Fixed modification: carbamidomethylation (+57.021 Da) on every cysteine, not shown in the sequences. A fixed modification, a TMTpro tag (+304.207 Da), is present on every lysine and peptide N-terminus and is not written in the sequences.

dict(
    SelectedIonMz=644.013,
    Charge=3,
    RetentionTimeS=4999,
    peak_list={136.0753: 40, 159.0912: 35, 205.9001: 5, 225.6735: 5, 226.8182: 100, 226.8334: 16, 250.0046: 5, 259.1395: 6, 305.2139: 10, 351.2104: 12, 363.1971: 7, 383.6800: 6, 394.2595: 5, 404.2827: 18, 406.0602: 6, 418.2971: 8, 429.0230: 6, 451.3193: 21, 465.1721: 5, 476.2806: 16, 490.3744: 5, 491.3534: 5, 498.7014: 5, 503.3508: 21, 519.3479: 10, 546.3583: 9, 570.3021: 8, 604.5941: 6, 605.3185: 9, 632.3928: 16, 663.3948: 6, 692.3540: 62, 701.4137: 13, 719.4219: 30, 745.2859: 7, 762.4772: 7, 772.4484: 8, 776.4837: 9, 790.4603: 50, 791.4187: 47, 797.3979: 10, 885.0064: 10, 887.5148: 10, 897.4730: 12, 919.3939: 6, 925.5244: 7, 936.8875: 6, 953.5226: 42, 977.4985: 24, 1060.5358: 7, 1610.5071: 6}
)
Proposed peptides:
1) VVESAYWVSELSTR: high
Modifications: only the fixed ones
Calculated mass: 1929.0168 Da
Intensity explained: 58%
Bonds covered: 11 of 13
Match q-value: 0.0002
Species: Bdellovibrio bacteriovorus
Order taken from the database: S12-R14
Assignments:
mz,ion
136.0753,immonium Y
159.0912,immonium W
259.1395,y2-17
305.2139,intact tag
363.1971,y3
404.2827,b1
476.2806,y4
503.3508,b2
605.3185,y5
632.3928,b3
692.3540,y6
701.4137,b4-18
719.4219,b4
772.4484,b5-18
790.4603,b5
791.4187,y7
925.5244,a6
953.5226,b6
977.4985,y8

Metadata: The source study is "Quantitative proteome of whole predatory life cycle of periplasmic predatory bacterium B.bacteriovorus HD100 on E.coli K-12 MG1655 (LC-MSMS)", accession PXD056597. The sample was prepared from Bdellovibrio bacteriovorus HD100. Protease: trypsin. Acquisition was done on Orbitrap Fusion Lumos.